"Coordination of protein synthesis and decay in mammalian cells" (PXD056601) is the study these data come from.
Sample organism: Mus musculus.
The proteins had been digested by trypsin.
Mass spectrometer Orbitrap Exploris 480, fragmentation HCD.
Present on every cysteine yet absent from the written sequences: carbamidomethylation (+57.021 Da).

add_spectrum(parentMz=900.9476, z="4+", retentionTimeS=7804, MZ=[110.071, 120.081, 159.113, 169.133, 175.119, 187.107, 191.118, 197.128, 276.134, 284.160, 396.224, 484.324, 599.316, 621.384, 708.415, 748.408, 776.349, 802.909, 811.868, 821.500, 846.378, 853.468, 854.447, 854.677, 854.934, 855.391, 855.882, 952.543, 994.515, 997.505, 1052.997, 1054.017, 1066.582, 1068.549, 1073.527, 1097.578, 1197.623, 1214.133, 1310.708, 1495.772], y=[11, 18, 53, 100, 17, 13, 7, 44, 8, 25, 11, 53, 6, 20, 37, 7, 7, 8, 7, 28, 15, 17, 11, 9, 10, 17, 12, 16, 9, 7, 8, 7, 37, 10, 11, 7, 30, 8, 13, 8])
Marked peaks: y1 +R = 175.119, y4 +PVI = 484.324, y5 +H = 621.384, y6 +S = 708.415, y7 +L = 821.500, y8 +M = 952.543, y9 +N = 1066.582, y10 +M = 1197.623, y10++ = 599.316, y11 +L = 1310.708, y15++ = 853.468, y22++ = 1214.133, y31+++ = 1073.527, b2 +SV = 187.107, b3 +P = 284.160, a2 = 159.113, int VP-CO = 169.133, int VP = 197.128, int PLGQ = 396.224, imm H = 110.071
Putative peptide: SVPVSSGGEGETSPHSLEASPLGQLMNMLSHPVIR
Conf.: 90%
Elemental formula: C153H250N44O52S2
Monoisotopic mass: 3599.7712 Da
Precursor mass error: -2.8 ppm
Bonds covered: 14 of 34
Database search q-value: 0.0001
Protein: E3 ubiquitin-protein ligase HUWE1 (Huwe1, Q7TMY8)
Protein positions: 3411-3445
Protein's organism: Mus musculus
Precursor neutral mass: 3599.761 Da
Order not fixed by the main ion series: S1-V2, S5-S13, P14-S20, P21-Q24, P32-I34